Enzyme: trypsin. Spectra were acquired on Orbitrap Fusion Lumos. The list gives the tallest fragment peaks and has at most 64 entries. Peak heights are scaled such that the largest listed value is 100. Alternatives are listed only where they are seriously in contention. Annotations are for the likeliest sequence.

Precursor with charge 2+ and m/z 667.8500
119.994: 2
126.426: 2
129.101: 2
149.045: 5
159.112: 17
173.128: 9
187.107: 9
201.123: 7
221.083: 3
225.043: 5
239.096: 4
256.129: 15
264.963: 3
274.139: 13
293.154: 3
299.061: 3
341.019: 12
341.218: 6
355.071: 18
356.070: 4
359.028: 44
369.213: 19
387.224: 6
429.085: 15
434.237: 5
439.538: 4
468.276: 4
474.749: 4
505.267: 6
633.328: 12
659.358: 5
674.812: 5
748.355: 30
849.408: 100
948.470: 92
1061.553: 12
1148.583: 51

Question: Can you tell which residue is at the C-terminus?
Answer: Arginine, i.e. R.

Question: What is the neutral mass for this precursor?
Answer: 1333.685 Da, where the mass equals 2 times (m/z − 1.00728).

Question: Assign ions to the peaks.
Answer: y8 = 849.408; y9 = 948.470; y11 = 1148.583; y7 = 748.355; b4-H2O = 369.213; a2 = 159.112; b3-H2O = 256.129; b3 = 274.139; y6 = 633.328; y10 = 1061.553; b2 = 187.107; internal SI-CO = 173.128; internal SI = 201.123; b4 = 387.224; y5 = 505.267; y4 = 434.237; b5-H2O = 468.276

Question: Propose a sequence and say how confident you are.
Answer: SVSIVTDQAGTTR
Certainty: 99%
Other candidates: nothing close

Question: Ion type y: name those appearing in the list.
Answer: y4, y5, y6, y7, y8, y9, y10 and y11.